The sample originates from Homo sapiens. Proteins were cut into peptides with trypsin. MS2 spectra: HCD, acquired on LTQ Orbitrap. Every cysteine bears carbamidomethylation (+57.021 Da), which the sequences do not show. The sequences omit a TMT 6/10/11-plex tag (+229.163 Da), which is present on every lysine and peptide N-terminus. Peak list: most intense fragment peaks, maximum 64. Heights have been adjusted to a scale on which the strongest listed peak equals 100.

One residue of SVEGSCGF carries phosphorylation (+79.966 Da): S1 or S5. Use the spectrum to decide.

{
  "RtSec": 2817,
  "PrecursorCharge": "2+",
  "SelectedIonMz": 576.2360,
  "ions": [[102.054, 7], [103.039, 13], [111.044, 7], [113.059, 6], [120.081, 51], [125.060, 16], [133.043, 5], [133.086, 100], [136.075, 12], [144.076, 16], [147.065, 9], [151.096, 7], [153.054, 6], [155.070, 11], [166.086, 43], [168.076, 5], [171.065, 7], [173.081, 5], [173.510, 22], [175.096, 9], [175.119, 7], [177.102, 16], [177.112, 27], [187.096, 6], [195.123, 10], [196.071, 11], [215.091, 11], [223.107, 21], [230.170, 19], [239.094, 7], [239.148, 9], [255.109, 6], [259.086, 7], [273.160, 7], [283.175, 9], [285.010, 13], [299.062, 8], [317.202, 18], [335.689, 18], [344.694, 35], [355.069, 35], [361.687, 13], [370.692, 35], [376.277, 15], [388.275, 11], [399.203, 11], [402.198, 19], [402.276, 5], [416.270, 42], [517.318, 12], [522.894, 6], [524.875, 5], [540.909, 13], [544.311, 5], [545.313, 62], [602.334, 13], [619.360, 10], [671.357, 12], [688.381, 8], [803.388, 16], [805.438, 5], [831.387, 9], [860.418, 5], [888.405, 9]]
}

The modification resides on S5; written in full, SVEGS(ph)CGF. Agreement with b1 at 317.202, b2 at 416.270 and b3 at 545.313 is found for S5 but not for S1.

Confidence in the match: almost certain, 99%
Annotated peaks: 102.054 -> imm(E); 120.081 -> imm(F); 133.043 -> imm(C(cam)); 166.086 -> y1; 223.107 -> y2; 230.170 -> tag ion; 317.202 -> b1; 388.275 -> a2; 416.270 -> b2; 517.318 -> a3; 545.313 -> b3; 602.334 -> b4; 671.357 -> b5-H3PO4; 831.387 -> b6-H3PO4; 888.405 -> b7-H3PO4